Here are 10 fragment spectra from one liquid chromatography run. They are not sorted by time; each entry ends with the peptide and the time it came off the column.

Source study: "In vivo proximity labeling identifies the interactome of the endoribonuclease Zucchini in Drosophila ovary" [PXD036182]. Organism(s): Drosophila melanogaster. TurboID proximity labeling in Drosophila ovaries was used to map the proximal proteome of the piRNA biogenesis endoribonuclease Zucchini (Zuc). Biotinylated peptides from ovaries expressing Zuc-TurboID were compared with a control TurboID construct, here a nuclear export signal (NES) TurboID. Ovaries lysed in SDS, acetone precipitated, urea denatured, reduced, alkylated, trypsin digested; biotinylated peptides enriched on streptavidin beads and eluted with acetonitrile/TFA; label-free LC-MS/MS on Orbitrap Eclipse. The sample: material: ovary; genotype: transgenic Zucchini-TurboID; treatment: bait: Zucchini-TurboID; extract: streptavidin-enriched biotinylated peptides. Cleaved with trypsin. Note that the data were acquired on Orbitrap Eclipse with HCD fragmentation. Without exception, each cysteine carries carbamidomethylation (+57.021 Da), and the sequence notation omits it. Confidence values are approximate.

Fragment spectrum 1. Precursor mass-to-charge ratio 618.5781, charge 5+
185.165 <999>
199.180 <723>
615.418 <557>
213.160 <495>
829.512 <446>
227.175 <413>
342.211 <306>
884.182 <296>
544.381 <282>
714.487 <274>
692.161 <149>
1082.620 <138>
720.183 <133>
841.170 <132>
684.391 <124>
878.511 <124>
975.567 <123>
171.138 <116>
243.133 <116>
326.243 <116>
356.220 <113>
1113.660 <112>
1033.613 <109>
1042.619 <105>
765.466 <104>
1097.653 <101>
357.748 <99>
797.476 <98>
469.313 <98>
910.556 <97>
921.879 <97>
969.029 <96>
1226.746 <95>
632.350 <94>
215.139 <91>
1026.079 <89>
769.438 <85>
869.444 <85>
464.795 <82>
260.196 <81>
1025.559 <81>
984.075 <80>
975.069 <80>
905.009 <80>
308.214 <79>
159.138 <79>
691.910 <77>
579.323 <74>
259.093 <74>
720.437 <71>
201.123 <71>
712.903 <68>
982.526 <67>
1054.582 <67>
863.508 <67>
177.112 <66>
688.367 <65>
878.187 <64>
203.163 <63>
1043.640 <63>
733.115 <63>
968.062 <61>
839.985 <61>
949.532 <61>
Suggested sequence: VLLLEEVVKVIQEEKLLANVDVAGKVLK [99%]
Fragment matches:
185.165 <999> a(2)
199.180 <723> internal LL-CO
615.418 <557> y(6)
213.160 <495> b(2)
829.512 <446> y(8)
227.175 <413> internal LL
342.211 <306> unassigned
884.182 <296> y(24) 3+
544.381 <282> y(5)
714.487 <274> y(7)
692.161 <149> unassigned
1082.620 <138> unassigned
720.183 <133> unassigned
841.170 <132> y(23) 3+
684.391 <124> unassigned
878.511 <124> unassigned
975.567 <123> y(18)-NH3 2+
171.138 <116> unassigned
243.133 <116> internal LE
326.243 <116> b(3)
356.220 <113> internal LLE
1113.660 <112> y(11)
1033.613 <109> y(19) 2+
1042.619 <105> y(10)
765.466 <104> unassigned
1097.653 <101> y(20) 2+
357.748 <99> y(7) 2+
797.476 <98> unassigned
469.313 <98> internal KVIQ
910.556 <97> unassigned
921.879 <97> y(25) 3+
969.029 <96> unassigned
1226.746 <95> y(12)
632.350 <94> unassigned
215.139 <91> internal LE-CO
1026.079 <89> unassigned
769.438 <85> unassigned
869.444 <85> unassigned
464.795 <82> y(9) 2+
260.196 <81> y(2)
1025.559 <81> unassigned
984.075 <80> y(18) 2+
975.069 <80> y(18)-H2O 2+
905.009 <80> unassigned
308.214 <79> y(6) 2+
159.138 <79> unassigned
691.910 <77> unassigned
579.323 <74> unassigned
259.093 <74> internal EE
720.437 <71> unassigned
201.123 <71> unassigned
712.903 <68> unassigned
982.526 <67> unassigned
1054.582 <67> unassigned
863.508 <67> y(16) 2+
177.112 <66> unassigned
688.367 <65> unassigned
878.187 <64> unassigned
203.163 <63> unassigned
1043.640 <63> unassigned
733.115 <63> unassigned
968.062 <61> unassigned
839.985 <61> unassigned
949.532 <61> unassigned
Eluted at 88.5 min

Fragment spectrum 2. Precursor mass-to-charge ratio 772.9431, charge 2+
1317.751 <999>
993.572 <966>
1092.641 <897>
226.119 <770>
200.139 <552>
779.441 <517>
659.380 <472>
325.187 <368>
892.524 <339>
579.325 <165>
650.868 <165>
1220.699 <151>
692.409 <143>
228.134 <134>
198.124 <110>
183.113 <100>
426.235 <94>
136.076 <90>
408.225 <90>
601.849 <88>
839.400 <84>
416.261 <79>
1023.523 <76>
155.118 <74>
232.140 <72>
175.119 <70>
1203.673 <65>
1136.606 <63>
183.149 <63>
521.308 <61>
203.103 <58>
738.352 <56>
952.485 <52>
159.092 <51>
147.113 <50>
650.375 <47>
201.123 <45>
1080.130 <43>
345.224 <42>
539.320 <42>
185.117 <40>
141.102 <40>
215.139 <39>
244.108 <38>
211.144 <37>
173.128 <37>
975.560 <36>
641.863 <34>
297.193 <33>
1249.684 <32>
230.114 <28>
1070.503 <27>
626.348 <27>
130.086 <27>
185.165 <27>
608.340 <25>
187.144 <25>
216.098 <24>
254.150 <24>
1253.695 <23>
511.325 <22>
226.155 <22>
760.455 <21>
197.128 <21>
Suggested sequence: NIPQVTLSLYALGR [99%]
Fragment matches:
1317.751 <999> y(12)
993.572 <966> y(9)
1092.641 <897> y(10)
226.119 <770> internal PQ
200.139 <552> a(2)
779.441 <517> y(7)
659.380 <472> y(12) 2+
325.187 <368> b(3)
892.524 <339> y(8)
579.325 <165> y(5)
650.868 <165> y(12)-NH3 2+
1220.699 <151> y(11)
692.409 <143> y(6)
228.134 <134> b(2)
198.124 <110> internal PQ-CO
183.113 <100> internal VT-H2O
426.235 <94> internal PQVT
136.076 <90> Imm-Y
408.225 <90> unassigned
601.849 <88> y(11)-H2O 2+
839.400 <84> unassigned
416.261 <79> y(4)
1023.523 <76> unassigned
155.118 <74> unassigned
232.140 <72> y(2)
175.119 <70> y(1)
1203.673 <65> y(11)-NH3
1136.606 <63> unassigned
183.149 <63> internal IP-CO
521.308 <61> unassigned
203.103 <58> unassigned
738.352 <56> unassigned
952.485 <52> unassigned
159.092 <51> unassigned
147.113 <50> unassigned
650.375 <47> y(12)-H2O 2+
201.123 <45> internal VT
1080.130 <43> unassigned
345.224 <42> y(3)
539.320 <42> internal PQVTL
185.117 <40> unassigned
141.102 <40> unassigned
215.139 <39> internal TL
244.108 <38> unassigned
211.144 <37> internal IP
173.128 <37> internal VT-CO
975.560 <36> y(9)-H2O
641.863 <34> unassigned
297.193 <33> a(3)
1249.684 <32> unassigned
230.114 <28> unassigned
1070.503 <27> unassigned
626.348 <27> internal PQVTLS
130.086 <27> unassigned
185.165 <27> unassigned
608.340 <25> unassigned
187.144 <25> internal TL-CO
216.098 <24> unassigned
254.150 <24> unassigned
1253.695 <23> unassigned
511.325 <22> unassigned
226.155 <22> unassigned
760.455 <21> unassigned
197.128 <21> internal TL-H2O
Eluted at 55.9 min

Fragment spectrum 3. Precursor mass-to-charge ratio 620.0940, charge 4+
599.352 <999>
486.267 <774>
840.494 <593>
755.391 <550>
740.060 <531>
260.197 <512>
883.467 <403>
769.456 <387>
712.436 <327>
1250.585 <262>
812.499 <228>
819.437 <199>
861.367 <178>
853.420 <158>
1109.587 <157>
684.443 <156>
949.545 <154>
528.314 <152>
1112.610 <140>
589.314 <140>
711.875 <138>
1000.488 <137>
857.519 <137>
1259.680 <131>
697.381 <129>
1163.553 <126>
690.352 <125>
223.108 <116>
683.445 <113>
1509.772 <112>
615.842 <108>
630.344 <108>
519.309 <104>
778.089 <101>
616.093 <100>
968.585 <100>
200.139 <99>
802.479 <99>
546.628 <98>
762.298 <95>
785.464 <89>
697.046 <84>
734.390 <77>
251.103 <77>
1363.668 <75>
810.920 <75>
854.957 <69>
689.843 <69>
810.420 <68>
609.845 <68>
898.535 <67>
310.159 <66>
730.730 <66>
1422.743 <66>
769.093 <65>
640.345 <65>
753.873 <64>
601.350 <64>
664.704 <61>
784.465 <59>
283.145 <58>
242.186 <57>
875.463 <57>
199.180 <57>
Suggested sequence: RTLDLIGAKSYFYFSRVAELK [99%]
Fragment matches:
599.352 <999> b(5)
486.267 <774> b(4)
840.494 <593> b(8)
755.391 <550> y(12) 2+
740.060 <531> b(19) 3+
260.197 <512> y(2)
883.467 <403> y(15) 2+
769.456 <387> b(7)
712.436 <327> b(6)
1250.585 <262> unassigned
812.499 <228> a(8)
819.437 <199> y(13) 2+
861.367 <178> unassigned
853.420 <158> unassigned
1109.587 <157> b(19) 2+
684.443 <156> a(6)
949.545 <154> y(8)
528.314 <152> b(10) 2+
1112.610 <140> y(9)
589.314 <140> y(15) 3+
711.875 <138> y(11) 2+
1000.488 <137> unassigned
857.519 <137> unassigned
1259.680 <131> y(10)
697.381 <129> b(18) 3+ isotope
1163.553 <126> unassigned
690.352 <125> unassigned
223.108 <116> internal SY-CO
683.445 <113> unassigned
1509.772 <112> y(12)
615.842 <108> prec-NH3 4+
630.344 <108> y(10) 2+
519.309 <104> b(10)-H2O 2+
778.089 <101> unassigned
616.093 <100> prec-NH3 4+ isotope
968.585 <100> b(9)
200.139 <99> internal AK
802.479 <99> y(7)
546.628 <98> y(13) 3+
762.298 <95> unassigned
785.464 <89> unassigned
697.046 <84> b(18) 3+
734.390 <77> unassigned
251.103 <77> internal SY
1363.668 <75> unassigned
810.920 <75> y(13)-NH3 2+
854.957 <69> y(14) 2+
689.843 <69> unassigned
810.420 <68> unassigned
609.845 <68> b(11) 2+
898.535 <67> unassigned
310.159 <66> unassigned
730.730 <66> unassigned
1422.743 <66> y(11)
769.093 <65> unassigned
640.345 <65> b(16) 3+
753.873 <64> unassigned
601.350 <64> unassigned
664.704 <61> y(17) 3+
784.465 <59> y(7)-H2O
283.145 <58> unassigned
242.186 <57> y(2)-H2O
875.463 <57> unassigned
199.180 <57> unassigned
Eluted at 49.3 min

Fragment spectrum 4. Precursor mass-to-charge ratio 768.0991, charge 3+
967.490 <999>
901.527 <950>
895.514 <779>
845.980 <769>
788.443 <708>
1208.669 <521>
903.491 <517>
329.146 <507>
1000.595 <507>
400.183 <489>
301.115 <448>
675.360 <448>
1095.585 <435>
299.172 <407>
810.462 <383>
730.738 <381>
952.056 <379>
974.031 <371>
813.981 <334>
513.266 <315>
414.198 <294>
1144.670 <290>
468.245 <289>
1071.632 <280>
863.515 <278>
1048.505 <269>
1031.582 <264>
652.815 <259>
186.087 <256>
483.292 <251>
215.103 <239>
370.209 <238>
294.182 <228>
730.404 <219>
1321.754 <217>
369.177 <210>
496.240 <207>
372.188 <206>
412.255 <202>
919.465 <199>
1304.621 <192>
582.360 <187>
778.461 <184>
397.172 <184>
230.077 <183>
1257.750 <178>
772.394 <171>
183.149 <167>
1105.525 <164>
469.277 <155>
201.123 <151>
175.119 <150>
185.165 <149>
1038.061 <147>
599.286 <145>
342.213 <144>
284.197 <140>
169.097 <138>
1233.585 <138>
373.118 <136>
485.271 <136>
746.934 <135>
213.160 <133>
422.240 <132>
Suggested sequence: VDNALVAGAGLILKPTM[Oxidation]SLQFK [99%]
Fragment matches:
967.490 <999> y(8)
901.527 <950> unassigned
895.514 <779> y(17) 2+
845.980 <769> y(16) 2+
788.443 <708> unassigned
1208.669 <521> y(10)
903.491 <517> y(8)-CH4SO
329.146 <507> b(3)
1000.595 <507> unassigned
400.183 <489> b(4)
301.115 <448> internal DNA
675.360 <448> unassigned
1095.585 <435> y(9)
299.172 <407> internal NAL
810.462 <383> y(15) 2+
730.738 <381> unassigned
952.056 <379> y(18) 2+
974.031 <371> unassigned
813.981 <334> y(16)-CH4SO 2+
513.266 <315> b(5)
414.198 <294> internal DNAL
1144.670 <290> y(10)-CH4SO
468.245 <289> unassigned
1071.632 <280> unassigned
863.515 <278> y(17)-CH4SO 2+
1048.505 <269> unassigned
1031.582 <264> y(9)-CH4SO
652.815 <259> unassigned
186.087 <256> internal GAG
483.292 <251> unassigned
215.103 <239> b(2)
370.209 <238> unassigned
294.182 <228> y(2)
730.404 <219> unassigned
1321.754 <217> y(11)
369.177 <210> unassigned
496.240 <207> b(5)-NH3
372.188 <206> a(4)
412.255 <202> unassigned
919.465 <199> unassigned
1304.621 <192> unassigned
582.360 <187> unassigned
778.461 <184> y(15)-CH4SO 2+
397.172 <184> unassigned
230.077 <183> unassigned
1257.750 <178> y(11)-CH4SO
772.394 <171> unassigned
183.149 <167> unassigned
1105.525 <164> unassigned
469.277 <155> unassigned
201.123 <151> unassigned
175.119 <150> unassigned
185.165 <149> unassigned
1038.061 <147> unassigned
599.286 <145> unassigned
342.213 <144> unassigned
284.197 <140> internal ALV
169.097 <138> unassigned
1233.585 <138> unassigned
373.118 <136> unassigned
485.271 <136> a(5)
746.934 <135> unassigned
213.160 <133> unassigned
422.240 <132> y(3)
Eluted at 60.1 min

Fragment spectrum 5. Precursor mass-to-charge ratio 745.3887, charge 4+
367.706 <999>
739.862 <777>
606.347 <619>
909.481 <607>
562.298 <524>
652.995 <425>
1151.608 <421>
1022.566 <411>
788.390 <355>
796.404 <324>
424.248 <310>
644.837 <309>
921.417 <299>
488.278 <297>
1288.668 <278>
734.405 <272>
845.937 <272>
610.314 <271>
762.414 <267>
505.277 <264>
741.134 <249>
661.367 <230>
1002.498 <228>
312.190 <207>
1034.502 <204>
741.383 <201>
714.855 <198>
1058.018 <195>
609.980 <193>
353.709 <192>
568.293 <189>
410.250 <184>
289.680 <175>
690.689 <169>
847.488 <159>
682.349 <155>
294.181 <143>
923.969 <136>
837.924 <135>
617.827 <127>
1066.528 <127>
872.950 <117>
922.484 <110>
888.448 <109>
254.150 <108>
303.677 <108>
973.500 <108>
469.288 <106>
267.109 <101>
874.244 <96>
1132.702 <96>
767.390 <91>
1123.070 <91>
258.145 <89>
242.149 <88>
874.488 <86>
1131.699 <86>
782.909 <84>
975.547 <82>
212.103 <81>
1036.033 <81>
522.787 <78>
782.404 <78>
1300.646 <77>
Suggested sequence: LRQAHQIQCVEDLVHEIFTVGPNFK [99%]
Fragment matches:
367.706 <999> b(6) 2+
739.862 <777> b(12) 2+
606.347 <619> b(5)
909.481 <607> y(8)
562.298 <524> y(5)
652.995 <425> b(16) 3+
1151.608 <421> y(10)
1022.566 <411> y(9)
788.390 <355> unassigned
796.404 <324> b(13) 2+
424.248 <310> b(7) 2+
644.837 <309> y(11) 2+
921.417 <299> unassigned
488.278 <297> b(8) 2+
1288.668 <278> y(11)
734.405 <272> b(6)
845.937 <272> b(14) 2+
610.314 <271> b(15) 3+ isotope
762.414 <267> y(7)
505.277 <264> y(4)
741.134 <249> prec-NH3 4+
661.367 <230> y(6)
1002.498 <228> y(17) 2+
312.190 <207> unassigned
1034.502 <204> unassigned
741.383 <201> prec-NH3 4+ isotope
714.855 <198> unassigned
1058.018 <195> y(18)-NH3 2+
609.980 <193> b(15) 3+
353.709 <192> unassigned
568.293 <189> b(9) 2+
410.250 <184> unassigned
289.680 <175> unassigned
690.689 <169> b(17) 3+
847.488 <159> b(7)
682.349 <155> b(11) 2+
294.181 <143> y(2)
923.969 <136> unassigned
837.924 <135> unassigned
617.827 <127> b(10) 2+
1066.528 <127> y(18) 2+
872.950 <117> y(15) 2+
922.484 <110> y(16) 2+
888.448 <109> unassigned
254.150 <108> internal VGP
303.677 <108> b(5) 2+
973.500 <108> unassigned
469.288 <106> b(4)
267.109 <101> internal HE
874.244 <96> unassigned
1132.702 <96> unassigned
767.390 <91> unassigned
1123.070 <91> y(19) 2+
258.145 <89> internal TVG
242.149 <88> internal QI
874.488 <86> unassigned
1131.699 <86> unassigned
782.909 <84> unassigned
975.547 <82> b(8)
212.103 <81> internal PN
1036.033 <81> unassigned
522.787 <78> unassigned
782.404 <78> unassigned
1300.646 <77> unassigned
Eluted at 71.8 min

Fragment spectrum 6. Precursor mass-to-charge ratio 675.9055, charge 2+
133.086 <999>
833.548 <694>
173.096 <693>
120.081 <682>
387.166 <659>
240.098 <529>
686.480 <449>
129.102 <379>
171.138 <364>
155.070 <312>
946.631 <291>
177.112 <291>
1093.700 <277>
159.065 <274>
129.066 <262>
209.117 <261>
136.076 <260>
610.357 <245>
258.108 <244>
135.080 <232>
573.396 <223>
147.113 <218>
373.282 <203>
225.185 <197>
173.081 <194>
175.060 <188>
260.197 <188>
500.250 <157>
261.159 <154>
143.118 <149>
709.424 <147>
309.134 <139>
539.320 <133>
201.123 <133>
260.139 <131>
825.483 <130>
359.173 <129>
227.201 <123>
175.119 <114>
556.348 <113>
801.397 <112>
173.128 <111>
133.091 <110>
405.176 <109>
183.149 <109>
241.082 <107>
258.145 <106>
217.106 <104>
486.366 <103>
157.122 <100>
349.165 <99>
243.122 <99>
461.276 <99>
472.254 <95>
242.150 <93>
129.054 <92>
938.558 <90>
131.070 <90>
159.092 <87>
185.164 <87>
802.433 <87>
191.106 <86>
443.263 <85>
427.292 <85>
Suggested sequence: EQFLFLSILLK [99%]
Fragment matches:
133.086 <999> unassigned
833.548 <694> y(7)
173.096 <693> unassigned
120.081 <682> Imm-F
387.166 <659> b(3)-H2O
240.098 <529> b(2)-H2O
686.480 <449> y(6)
129.102 <379> y(1)-H2O
171.138 <364> unassigned
155.070 <312> unassigned
946.631 <291> y(8)
177.112 <291> unassigned
1093.700 <277> y(9)
159.065 <274> unassigned
129.066 <262> unassigned
209.117 <261> unassigned
136.076 <260> unassigned
610.357 <245> unassigned
258.108 <244> b(2)
135.080 <232> unassigned
573.396 <223> y(5)
147.113 <218> y(1)
373.282 <203> y(3)
225.185 <197> unassigned
173.081 <194> unassigned
175.060 <188> unassigned
260.197 <188> y(2)
500.250 <157> b(4)-H2O
261.159 <154> unassigned
143.118 <149> unassigned
709.424 <147> unassigned
309.134 <139> unassigned
539.320 <133> unassigned
201.123 <133> unassigned
260.139 <131> unassigned
825.483 <130> unassigned
359.173 <129> unassigned
227.201 <123> unassigned
175.119 <114> unassigned
556.348 <113> unassigned
801.397 <112> unassigned
173.128 <111> unassigned
133.091 <110> unassigned
405.176 <109> b(3)
183.149 <109> unassigned
241.082 <107> b(2)-NH3
258.145 <106> unassigned
217.106 <104> unassigned
486.366 <103> y(4)
157.122 <100> unassigned
349.165 <99> unassigned
243.122 <99> unassigned
461.276 <99> internal LFLS
472.254 <95> unassigned
242.150 <93> unassigned
129.054 <92> unassigned
938.558 <90> unassigned
131.070 <90> unassigned
159.092 <87> unassigned
185.164 <87> unassigned
802.433 <87> unassigned
191.106 <86> unassigned
443.263 <85> unassigned
427.292 <85> internal LSIL
Eluted at 91.5 min

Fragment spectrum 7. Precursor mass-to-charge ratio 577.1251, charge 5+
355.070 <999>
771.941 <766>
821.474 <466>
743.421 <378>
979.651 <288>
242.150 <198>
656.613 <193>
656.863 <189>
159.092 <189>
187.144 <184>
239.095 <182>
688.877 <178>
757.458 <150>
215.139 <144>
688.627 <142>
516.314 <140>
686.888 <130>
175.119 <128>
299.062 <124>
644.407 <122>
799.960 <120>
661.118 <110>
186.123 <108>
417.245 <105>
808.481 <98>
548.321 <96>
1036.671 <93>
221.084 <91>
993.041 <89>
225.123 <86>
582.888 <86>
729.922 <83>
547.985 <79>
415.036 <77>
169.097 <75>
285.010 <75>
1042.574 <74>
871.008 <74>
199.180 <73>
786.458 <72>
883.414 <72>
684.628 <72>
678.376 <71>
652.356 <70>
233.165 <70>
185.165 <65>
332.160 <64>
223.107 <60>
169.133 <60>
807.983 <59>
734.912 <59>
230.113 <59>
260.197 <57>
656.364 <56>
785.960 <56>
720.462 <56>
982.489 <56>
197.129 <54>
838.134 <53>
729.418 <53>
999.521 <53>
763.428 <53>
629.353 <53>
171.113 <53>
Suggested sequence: LQQTQAKVDEVVGIMRVNVEKVLER [99%]
Fragment matches:
355.070 <999> unassigned
771.941 <766> y(13) 2+
821.474 <466> y(14) 2+
743.421 <378> unassigned
979.651 <288> unassigned
242.150 <198> b(2)
656.613 <193> unassigned
656.863 <189> unassigned
159.092 <189> unassigned
187.144 <184> unassigned
239.095 <182> unassigned
688.877 <178> unassigned
757.458 <150> unassigned
215.139 <144> unassigned
688.627 <142> unassigned
516.314 <140> y(4)
686.888 <130> y(11) 2+
175.119 <128> y(1)
299.062 <124> unassigned
644.407 <122> y(5)
799.960 <120> unassigned
661.118 <110> unassigned
186.123 <108> unassigned
417.245 <105> y(3)
808.481 <98> unassigned
548.321 <96> y(14) 3+ isotope
1036.671 <93> unassigned
221.084 <91> unassigned
993.041 <89> y(17) 2+
225.123 <86> b(2)-NH3
582.888 <86> unassigned
729.922 <83> unassigned
547.985 <79> y(14) 3+
415.036 <77> unassigned
169.097 <75> unassigned
285.010 <75> unassigned
1042.574 <74> y(18) 2+
871.008 <74> y(15) 2+
199.180 <73> unassigned
786.458 <72> unassigned
883.414 <72> unassigned
684.628 <72> unassigned
678.376 <71> y(11)-NH3 2+
652.356 <70> unassigned
233.165 <70> unassigned
185.165 <65> unassigned
332.160 <64> unassigned
223.107 <60> unassigned
169.133 <60> unassigned
807.983 <59> unassigned
734.912 <59> y(12)-NH3 2+
230.113 <59> unassigned
260.197 <57> unassigned
656.364 <56> unassigned
785.960 <56> unassigned
720.462 <56> unassigned
982.489 <56> unassigned
197.129 <54> unassigned
838.134 <53> y(22) 3+
729.418 <53> unassigned
999.521 <53> unassigned
763.428 <53> y(13)-NH3 2+
629.353 <53> unassigned
171.113 <53> unassigned
Eluted at 61.0 min

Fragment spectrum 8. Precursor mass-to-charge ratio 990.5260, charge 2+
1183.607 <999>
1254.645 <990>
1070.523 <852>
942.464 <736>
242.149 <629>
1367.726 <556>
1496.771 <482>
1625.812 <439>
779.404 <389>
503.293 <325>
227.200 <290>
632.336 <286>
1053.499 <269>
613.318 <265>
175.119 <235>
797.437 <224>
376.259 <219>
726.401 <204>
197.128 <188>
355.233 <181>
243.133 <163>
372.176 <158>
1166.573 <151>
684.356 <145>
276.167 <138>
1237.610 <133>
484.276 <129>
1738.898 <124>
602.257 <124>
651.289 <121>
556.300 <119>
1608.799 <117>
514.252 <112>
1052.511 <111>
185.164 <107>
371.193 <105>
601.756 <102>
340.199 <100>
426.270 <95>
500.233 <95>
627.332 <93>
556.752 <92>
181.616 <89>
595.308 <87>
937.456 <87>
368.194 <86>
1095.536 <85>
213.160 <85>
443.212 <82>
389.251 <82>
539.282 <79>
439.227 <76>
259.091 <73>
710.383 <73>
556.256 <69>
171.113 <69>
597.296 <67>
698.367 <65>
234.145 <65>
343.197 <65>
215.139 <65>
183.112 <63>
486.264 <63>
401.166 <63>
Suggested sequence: AAVIEELALQYFENLTR [99%]
Fragment matches:
1183.607 <999> y(9)
1254.645 <990> y(10)
1070.523 <852> y(8)
942.464 <736> y(7)
242.149 <629> b(3)
1367.726 <556> y(11)
1496.771 <482> y(12)
1625.812 <439> y(13)
779.404 <389> y(6)
503.293 <325> y(4)
227.200 <290> unassigned
632.336 <286> y(5)
1053.499 <269> y(8)-NH3
613.318 <265> b(6)
175.119 <235> y(1)
797.437 <224> b(8)
376.259 <219> unassigned
726.401 <204> b(7)
197.128 <188> internal LT-H2O
355.233 <181> b(4)
243.133 <163> internal IE
372.176 <158> internal IEE
1166.573 <151> y(9)-NH3
684.356 <145> unassigned
276.167 <138> y(2)
1237.610 <133> y(10)-NH3
484.276 <129> b(5)
1738.898 <124> y(14)
602.257 <124> unassigned
651.289 <121> unassigned
556.300 <119> unassigned
1608.799 <117> y(13)-NH3
514.252 <112> unassigned
1052.511 <111> y(8)-H2O
185.164 <107> internal VI-CO
371.193 <105> unassigned
601.756 <102> unassigned
340.199 <100> unassigned
426.270 <95> internal LALQ
500.233 <95> unassigned
627.332 <93> unassigned
556.752 <92> unassigned
181.616 <89> unassigned
595.308 <87> b(6)-H2O
937.456 <87> unassigned
368.194 <86> unassigned
1095.536 <85> unassigned
213.160 <85> internal VI
443.212 <82> internal EELA
389.251 <82> y(3)
539.282 <79> unassigned
439.227 <76> unassigned
259.091 <73> internal EE
710.383 <73> unassigned
556.256 <69> unassigned
171.113 <69> internal AV
597.296 <67> unassigned
698.367 <65> unassigned
234.145 <65> unassigned
343.197 <65> unassigned
215.139 <65> internal LT
183.112 <63> unassigned
486.264 <63> y(4)-NH3
401.166 <63> unassigned
Eluted at 93.0 min

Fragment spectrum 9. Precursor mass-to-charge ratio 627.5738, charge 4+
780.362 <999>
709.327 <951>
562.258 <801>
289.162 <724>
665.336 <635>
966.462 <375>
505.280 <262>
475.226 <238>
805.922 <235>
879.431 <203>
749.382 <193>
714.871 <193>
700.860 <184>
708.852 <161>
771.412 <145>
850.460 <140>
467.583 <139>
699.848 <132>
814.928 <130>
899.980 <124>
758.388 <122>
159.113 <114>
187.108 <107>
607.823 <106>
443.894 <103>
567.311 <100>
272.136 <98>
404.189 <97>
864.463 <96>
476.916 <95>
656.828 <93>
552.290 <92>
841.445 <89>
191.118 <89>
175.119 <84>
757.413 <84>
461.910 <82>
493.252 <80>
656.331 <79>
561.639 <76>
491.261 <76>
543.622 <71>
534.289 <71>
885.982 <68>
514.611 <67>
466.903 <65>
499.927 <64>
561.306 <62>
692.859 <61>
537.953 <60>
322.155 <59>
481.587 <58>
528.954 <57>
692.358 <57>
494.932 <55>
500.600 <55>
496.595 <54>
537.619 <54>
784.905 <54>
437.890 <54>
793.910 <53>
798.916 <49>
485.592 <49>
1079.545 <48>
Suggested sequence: TTRRFEGHTKDVLSVAFSADNR [99%]
Fragment matches:
780.362 <999> y(7)
709.327 <951> y(6)
562.258 <801> y(5)
289.162 <724> y(2)
665.336 <635> b(11) 2+
966.462 <375> y(9)
505.280 <262> unassigned
475.226 <238> y(4)
805.922 <235> b(14)-H2O 2+
879.431 <203> y(8)
749.382 <193> unassigned
714.871 <193> b(12) 2+
700.860 <184> unassigned
708.852 <161> unassigned
771.412 <145> b(13) 2+
850.460 <140> unassigned
467.583 <139> unassigned
699.848 <132> unassigned
814.928 <130> b(14) 2+
899.980 <124> b(16) 2+
758.388 <122> unassigned
159.113 <114> internal SV-CO
187.108 <107> internal SV
607.823 <106> b(10) 2+
443.894 <103> b(11) 3+
567.311 <100> unassigned
272.136 <98> y(2)-NH3
404.189 <97> y(3)
864.463 <96> b(15) 2+
476.916 <95> b(12) 3+
656.828 <93> b(11)-NH3 2+
552.290 <92> unassigned
841.445 <89> unassigned
191.118 <89> unassigned
175.119 <84> y(1)
757.413 <84> unassigned
461.910 <82> unassigned
493.252 <80> b(8) 2+
656.331 <79> b(11)-H2O 2+
561.639 <76> unassigned
491.261 <76> unassigned
543.622 <71> b(14) 3+
534.289 <71> unassigned
885.982 <68> unassigned
514.611 <67> b(13) 3+
466.903 <65> unassigned
499.927 <64> unassigned
561.306 <62> unassigned
692.859 <61> unassigned
537.953 <60> unassigned
322.155 <59> unassigned
481.587 <58> unassigned
528.954 <57> unassigned
692.358 <57> unassigned
494.932 <55> unassigned
500.600 <55> unassigned
496.595 <54> unassigned
537.619 <54> unassigned
784.905 <54> unassigned
437.890 <54> unassigned
793.910 <53> unassigned
798.916 <49> unassigned
485.592 <49> unassigned
1079.545 <48> y(10)
Eluted at 22.3 min

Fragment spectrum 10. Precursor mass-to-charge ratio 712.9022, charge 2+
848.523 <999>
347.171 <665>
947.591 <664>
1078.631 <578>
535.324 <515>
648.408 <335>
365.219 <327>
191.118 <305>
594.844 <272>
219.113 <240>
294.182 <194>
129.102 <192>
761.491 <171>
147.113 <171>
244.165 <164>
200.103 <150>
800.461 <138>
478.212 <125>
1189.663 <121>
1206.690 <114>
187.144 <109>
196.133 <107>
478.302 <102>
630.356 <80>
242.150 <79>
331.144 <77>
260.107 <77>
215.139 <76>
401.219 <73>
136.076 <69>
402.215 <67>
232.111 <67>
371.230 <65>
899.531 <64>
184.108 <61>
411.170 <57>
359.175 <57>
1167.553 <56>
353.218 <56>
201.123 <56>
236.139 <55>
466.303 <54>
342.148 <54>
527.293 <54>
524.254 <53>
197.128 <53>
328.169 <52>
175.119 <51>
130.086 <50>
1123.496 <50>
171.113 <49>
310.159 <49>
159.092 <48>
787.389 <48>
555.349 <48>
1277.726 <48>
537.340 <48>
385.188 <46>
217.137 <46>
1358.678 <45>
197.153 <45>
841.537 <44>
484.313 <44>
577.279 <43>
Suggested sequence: FAQMVSLIGIAFK [99%]
Fragment matches:
848.523 <999> y(8)
347.171 <665> b(3)
947.591 <664> y(9)
1078.631 <578> y(10)
535.324 <515> y(5)
648.408 <335> y(6)
365.219 <327> y(3)
191.118 <305> a(2)
594.844 <272> y(11)-H2O 2+
219.113 <240> b(2)
294.182 <194> y(2)
129.102 <192> y(1)-H2O
761.491 <171> y(7)
147.113 <171> y(1)
244.165 <164> unassigned
200.103 <150> internal AQ
800.461 <138> unassigned
478.212 <125> b(4)
1189.663 <121> y(11)-NH3
1206.690 <114> y(11)
187.144 <109> unassigned
196.133 <107> unassigned
478.302 <102> y(4)
630.356 <80> y(12)-H2O 2+
242.150 <79> internal GIA
331.144 <77> internal AQM
260.107 <77> internal QM
215.139 <76> unassigned
401.219 <73> unassigned
136.076 <69> unassigned
402.215 <67> unassigned
232.111 <67> internal QM-CO
371.230 <65> internal SLIG
899.531 <64> unassigned
184.108 <61> unassigned
411.170 <57> unassigned
359.175 <57> internal QMV
1167.553 <56> unassigned
353.218 <56> unassigned
201.123 <56> internal SL
236.139 <55> unassigned
466.303 <54> unassigned
342.148 <54> unassigned
527.293 <54> unassigned
524.254 <53> unassigned
197.128 <53> unassigned
328.169 <52> unassigned
175.119 <51> unassigned
130.086 <50> y(1)-NH3
1123.496 <50> unassigned
171.113 <49> internal IG
310.159 <49> unassigned
159.092 <48> unassigned
787.389 <48> unassigned
555.349 <48> unassigned
1277.726 <48> y(12)
537.340 <48> unassigned
385.188 <46> unassigned
217.137 <46> unassigned
1358.678 <45> unassigned
197.153 <45> unassigned
841.537 <44> unassigned
484.313 <44> unassigned
577.279 <43> b(5)
Eluted at 71.8 min